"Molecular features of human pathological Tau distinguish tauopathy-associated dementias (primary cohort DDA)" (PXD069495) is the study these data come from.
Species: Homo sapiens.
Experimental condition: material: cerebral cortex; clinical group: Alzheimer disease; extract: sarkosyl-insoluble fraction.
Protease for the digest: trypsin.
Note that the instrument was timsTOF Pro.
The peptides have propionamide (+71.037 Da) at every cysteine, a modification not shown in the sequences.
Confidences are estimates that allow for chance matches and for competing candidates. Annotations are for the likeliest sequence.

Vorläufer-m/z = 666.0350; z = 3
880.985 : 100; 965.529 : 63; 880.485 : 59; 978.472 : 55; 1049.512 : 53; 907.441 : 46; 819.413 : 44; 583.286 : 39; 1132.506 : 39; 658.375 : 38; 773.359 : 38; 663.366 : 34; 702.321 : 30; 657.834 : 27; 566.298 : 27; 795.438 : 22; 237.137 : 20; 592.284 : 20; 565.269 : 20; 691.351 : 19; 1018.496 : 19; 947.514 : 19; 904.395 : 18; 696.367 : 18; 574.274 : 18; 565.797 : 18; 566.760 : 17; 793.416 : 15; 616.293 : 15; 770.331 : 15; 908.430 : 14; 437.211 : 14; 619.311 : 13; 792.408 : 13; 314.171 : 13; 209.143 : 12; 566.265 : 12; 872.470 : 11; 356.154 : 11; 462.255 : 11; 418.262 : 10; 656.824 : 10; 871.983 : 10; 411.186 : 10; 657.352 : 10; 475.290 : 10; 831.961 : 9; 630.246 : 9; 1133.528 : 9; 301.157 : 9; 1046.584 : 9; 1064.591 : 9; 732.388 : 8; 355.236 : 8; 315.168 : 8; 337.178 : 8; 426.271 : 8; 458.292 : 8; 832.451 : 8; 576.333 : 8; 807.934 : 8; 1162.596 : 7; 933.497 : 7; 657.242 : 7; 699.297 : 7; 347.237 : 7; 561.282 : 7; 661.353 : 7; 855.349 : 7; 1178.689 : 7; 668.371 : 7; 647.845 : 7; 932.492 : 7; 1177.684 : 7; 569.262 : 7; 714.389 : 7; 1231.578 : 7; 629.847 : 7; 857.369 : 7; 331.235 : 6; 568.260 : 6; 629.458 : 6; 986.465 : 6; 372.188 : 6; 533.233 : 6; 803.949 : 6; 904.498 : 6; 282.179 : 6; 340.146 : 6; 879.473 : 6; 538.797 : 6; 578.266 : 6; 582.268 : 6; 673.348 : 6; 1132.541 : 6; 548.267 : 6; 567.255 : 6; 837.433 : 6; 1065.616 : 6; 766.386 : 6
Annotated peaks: no ion series assigned
Putative peptide: not identified